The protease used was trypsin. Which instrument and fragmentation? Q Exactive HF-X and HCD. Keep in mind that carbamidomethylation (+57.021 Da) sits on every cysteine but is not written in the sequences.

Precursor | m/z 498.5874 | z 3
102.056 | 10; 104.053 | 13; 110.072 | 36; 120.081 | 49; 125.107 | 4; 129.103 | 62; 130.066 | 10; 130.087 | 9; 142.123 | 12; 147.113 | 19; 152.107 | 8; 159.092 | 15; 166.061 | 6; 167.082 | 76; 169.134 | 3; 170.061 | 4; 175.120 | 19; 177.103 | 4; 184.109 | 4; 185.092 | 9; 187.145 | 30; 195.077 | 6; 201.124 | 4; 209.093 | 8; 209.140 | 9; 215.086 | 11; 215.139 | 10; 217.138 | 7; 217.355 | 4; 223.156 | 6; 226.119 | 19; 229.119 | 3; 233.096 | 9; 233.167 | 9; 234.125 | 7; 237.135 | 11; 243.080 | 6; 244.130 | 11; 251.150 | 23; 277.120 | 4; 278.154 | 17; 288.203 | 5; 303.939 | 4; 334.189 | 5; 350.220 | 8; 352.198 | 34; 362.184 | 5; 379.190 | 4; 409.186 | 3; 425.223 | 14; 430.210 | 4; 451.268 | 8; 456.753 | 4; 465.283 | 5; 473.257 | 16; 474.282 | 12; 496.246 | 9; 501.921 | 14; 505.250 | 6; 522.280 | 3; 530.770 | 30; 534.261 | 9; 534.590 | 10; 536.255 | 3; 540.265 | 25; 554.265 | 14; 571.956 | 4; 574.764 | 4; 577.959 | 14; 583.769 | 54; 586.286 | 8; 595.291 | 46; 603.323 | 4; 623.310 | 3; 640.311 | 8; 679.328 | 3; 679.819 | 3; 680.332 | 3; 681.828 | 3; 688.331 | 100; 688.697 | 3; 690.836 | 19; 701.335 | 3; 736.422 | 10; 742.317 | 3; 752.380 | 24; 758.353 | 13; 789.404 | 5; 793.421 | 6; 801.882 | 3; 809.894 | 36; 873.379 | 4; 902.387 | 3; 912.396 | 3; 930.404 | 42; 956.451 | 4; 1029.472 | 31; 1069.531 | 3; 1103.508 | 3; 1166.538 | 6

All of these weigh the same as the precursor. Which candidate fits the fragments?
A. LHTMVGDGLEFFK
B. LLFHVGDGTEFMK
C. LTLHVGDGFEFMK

C, namely LTLHVGDGFEFMK.

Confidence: 0.99
Ions assigned: 147.113 (y1), 278.154 (y2), 425.223 (y3), 554.265 (y4), 701.335 (y5), 758.353 (y6), 873.379 (y7), 930.404 (y8), 1029.472 (y9), 1166.538 (y10), 583.769 (y10++), 640.311 (y11++), 690.836 (y12++), 215.139 (b2), 465.283 (b4), 793.421 (b8), 1069.531 (b10), 129.103 (y1-H2O), 130.087 (y1-NH3), 536.255 (y4-H2O), 912.396 (y8-H2O), 574.764 (y10-H2O++), 681.828 (y12-H2O++), 187.145 (a2), 334.189 (int TLH-H2O), 350.220 (int LHV), 352.198 (int TLH), 409.186 (int HVGD), 451.268 (int TLHV), 102.056 (E immonium), 104.053 (M immonium), 110.072 (H immonium), 120.081 (F immonium)